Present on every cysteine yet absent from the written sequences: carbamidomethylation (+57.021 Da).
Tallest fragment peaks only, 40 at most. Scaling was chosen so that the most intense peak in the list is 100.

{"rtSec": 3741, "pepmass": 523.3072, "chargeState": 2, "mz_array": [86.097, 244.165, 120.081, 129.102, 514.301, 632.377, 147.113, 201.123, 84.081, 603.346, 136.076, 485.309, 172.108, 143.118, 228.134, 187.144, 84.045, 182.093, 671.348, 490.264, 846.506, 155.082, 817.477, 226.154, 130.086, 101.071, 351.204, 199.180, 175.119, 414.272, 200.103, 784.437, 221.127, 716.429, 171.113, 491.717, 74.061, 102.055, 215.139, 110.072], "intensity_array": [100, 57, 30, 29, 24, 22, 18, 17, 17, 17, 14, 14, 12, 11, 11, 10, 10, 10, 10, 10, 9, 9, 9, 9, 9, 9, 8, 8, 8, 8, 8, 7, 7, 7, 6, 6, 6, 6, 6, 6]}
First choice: QATLFAGLPK [99%]
Calculated mass: 1044.5968 Da; Matched intensity: 76%; Bond coverage: 6 of 9; From protein: acetyl-CoA C-acetyltransferase (100117970, A0A7M7Q6S2); Protein's organism: Nasonia vitripennis
Explained peaks: 86.097 -> immonium L/I; 244.165 -> y2; 120.081 -> immonium F; 129.102 -> y1-H2O; 514.301 -> precursor-H2O++; 632.377 -> y6; 147.113 -> y1; 84.081 -> immonium K-NH3; 485.309 -> y5; 172.108 -> a2; 143.118 -> int GL-CO; 187.144 -> int TL-CO; 84.045 -> immonium Q-NH3; 182.093 -> b2-H2O; 671.348 -> b7-H2O; 846.506 -> y8; 226.154 -> y2-H2O; 130.086 -> y1-NH3; 101.071 -> a1; 414.272 -> y4; 200.103 -> b2; 784.437 -> b8-H2O; 171.113 -> int GL; 74.061 -> immonium T; 215.139 -> int TL

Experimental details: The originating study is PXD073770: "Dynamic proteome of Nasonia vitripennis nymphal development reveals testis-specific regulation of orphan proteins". Species: Nasonia vitripennis. The proteins were cleaved with trypsin. The peptides were measured on Q Exactive HF.